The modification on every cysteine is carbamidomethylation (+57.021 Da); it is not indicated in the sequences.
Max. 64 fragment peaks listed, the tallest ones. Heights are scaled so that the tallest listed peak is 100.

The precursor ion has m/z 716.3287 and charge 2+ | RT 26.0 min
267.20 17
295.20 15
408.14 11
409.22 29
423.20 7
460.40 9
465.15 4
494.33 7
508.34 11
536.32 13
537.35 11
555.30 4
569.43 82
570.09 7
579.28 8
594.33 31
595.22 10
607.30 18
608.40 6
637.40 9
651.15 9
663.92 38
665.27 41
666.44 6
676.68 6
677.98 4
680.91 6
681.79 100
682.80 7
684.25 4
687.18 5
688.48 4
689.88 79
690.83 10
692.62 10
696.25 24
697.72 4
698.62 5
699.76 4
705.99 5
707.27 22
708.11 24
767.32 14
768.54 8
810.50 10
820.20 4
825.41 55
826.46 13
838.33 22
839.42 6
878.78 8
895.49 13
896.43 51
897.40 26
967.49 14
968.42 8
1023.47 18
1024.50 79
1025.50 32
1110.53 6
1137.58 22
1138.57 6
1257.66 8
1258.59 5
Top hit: MYIGAACAGQSFR [confident, 99%]
Modifications: only the fixed ones | Chemical formula: C61H94N18O18S2 | Theoretical neutral mass: 1430.6435 Da | Precursor mass error: -0.4 ppm | Explained intensity: 64% | Bonds covered: 12 of 12 | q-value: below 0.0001 | Neutral mass: 1430.643 Da
Annotation: 267.20 a2+, 295.20 b2+, 408.14 b3+, 409.22 y3+, 465.15 b4+, 508.34 a5+, 536.32 b5+, 537.35 y4+, 569.43 y11++, 579.28 a6+, 594.33 y5+, 595.22 y5+ isotope, 607.30 b6+, 608.40 b6+ isotope, 651.15 y12++, 665.27 y6+, 666.44 y6+ isotope, 707.27 p-H2O++, 767.32 b7+, 825.41 y7+, 826.46 y7+ isotope, 838.33 b8+, 839.42 b8+ isotope, 895.49 b9+, 896.43 y8+, 897.40 y8+ isotope, 967.49 y9+, 968.42 y9+ isotope, 1023.47 b10+, 1024.50 y10+, 1025.50 y10+ isotope, 1110.53 b11+, 1137.58 y11+, 1138.57 y11+ isotope, 1257.66 b12+, 1258.59 b12+ isotope

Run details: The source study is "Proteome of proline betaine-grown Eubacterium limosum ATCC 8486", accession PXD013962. Origin (species): Eubacterium limosum. Recorded for this sample: strain: ATCC 8486; material: cells; medium: defined medium with 50 mM proline betaine; treatment: growth substrate proline betaine. The digest was prepared with trypsin. Instrument | Orbitrap Fusion. Fragment masses are of low resolution, good to about 0.5 m/z.